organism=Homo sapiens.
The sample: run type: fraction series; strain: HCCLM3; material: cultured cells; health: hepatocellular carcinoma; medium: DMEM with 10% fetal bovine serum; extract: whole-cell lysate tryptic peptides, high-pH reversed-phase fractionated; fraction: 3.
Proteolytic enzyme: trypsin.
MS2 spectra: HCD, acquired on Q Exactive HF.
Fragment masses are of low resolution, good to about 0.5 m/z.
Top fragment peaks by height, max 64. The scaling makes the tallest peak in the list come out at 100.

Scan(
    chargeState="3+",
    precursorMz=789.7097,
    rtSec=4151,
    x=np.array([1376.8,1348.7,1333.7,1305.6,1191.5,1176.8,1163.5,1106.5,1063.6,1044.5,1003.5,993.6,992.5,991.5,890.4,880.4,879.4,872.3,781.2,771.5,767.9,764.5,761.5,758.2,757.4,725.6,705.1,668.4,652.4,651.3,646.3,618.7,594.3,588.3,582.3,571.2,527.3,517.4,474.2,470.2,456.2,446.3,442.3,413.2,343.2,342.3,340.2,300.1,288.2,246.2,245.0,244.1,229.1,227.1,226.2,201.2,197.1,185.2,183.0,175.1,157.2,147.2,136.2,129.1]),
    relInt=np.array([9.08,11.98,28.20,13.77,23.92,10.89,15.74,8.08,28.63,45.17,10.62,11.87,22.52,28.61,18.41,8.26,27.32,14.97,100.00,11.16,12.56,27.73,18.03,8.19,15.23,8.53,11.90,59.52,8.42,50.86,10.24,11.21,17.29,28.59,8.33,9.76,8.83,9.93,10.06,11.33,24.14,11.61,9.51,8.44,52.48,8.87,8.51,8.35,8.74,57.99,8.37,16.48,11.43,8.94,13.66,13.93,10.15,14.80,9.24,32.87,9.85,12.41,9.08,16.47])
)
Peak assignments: Y immonium 136.2, a2 157.2, y1 175.1, b2 185.2, y2 288.2, y4 446.3, y5 517.4, y10^2+ 582.3, y6 646.3, a6 651.3, y7 761.5, y8 890.4, a10 991.5, y9 1003.5, y10 1163.5, y13 1348.7
Suggested sequence: LAYTDDLGAVGGAC[+57.0215]LEDEASALR
How sure: highly likely
Modifications: carbamidomethylation on C14
Formula: C99H159N27O38S
Intensity explained: 23%
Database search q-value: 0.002
From protein: WD repeat domain phosphoinositide-interacting protein 2 (WIPI2, Q9Y4P8)
Protein positions: 417-439
Protein's organism: Homo sapiens
Residues the ladder does not order: L1-A2, Y3-V10, G11-A13, S20-A21